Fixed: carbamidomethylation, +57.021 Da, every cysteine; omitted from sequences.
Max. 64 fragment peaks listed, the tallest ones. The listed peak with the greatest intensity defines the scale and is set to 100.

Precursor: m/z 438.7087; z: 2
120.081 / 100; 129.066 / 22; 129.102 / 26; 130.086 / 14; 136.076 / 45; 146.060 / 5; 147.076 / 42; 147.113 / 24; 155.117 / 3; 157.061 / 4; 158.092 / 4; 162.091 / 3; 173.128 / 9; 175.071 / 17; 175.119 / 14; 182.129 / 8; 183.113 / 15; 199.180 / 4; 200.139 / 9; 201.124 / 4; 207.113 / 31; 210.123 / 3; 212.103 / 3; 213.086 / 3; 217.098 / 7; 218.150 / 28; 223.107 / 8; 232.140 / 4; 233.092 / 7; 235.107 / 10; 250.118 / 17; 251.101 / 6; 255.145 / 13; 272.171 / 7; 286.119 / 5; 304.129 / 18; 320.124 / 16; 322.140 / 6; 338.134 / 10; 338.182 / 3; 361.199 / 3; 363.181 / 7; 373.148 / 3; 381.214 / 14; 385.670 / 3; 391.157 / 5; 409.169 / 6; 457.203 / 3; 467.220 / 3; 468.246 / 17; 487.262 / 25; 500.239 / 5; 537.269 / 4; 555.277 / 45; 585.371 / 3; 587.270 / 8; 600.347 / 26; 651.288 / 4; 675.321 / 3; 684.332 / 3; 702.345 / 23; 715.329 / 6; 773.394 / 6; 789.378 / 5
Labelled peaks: 147.113 [y1 +K], 218.150 [y2 +A], 381.214 [y3 +Y], 468.246 [y4 +S], 555.277 [y5 +S], 702.345 [y6 +F], 789.378 [y7 +S], 175.071 [b2 +SS], 322.140 [b3 +F], 409.169 [b4 +S], 129.102 [y1-H2O], 130.086 [y1-NH3], 200.139 [y2-H2O], 201.124 [y2-NH3], 537.269 [y5-H2O], 684.332 [y6-H2O], 157.061 [b2-H2O], 304.129 [b3-H2O], 391.157 [b4-H2O], 147.076 [a2], 207.113 [internal SF-CO], 217.098 [internal SF-H2O], 223.107 [internal SY-CO], 233.092 [internal SY-H2O], 235.107 [internal SF], 251.101 [internal SY], 320.124 [internal SSY-H2O], 338.134 [internal SSY], 120.081 [Imm-F], 136.076 [Imm-Y]
ID: SSFSSYAK
Probability correct: 0.99
Mods: none; Monoisotopic mass: 875.4025 Da; Precursor error: +0.4 ppm; Intensity explained: 68%; Bond coverage: 7 of 7; Taxon: Mus musculus; Precursor neutral mass: 875.403 Da; Residues the ladder does not order: none

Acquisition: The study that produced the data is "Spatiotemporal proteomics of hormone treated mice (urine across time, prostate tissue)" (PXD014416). This one is from Mus musculus. Sample conditions: material: prostate; treatment: untreated; time: 8 weeks. Digestion of the proteins employed trypsin. Mass spectrometer Q Exactive, fragmentation HCD.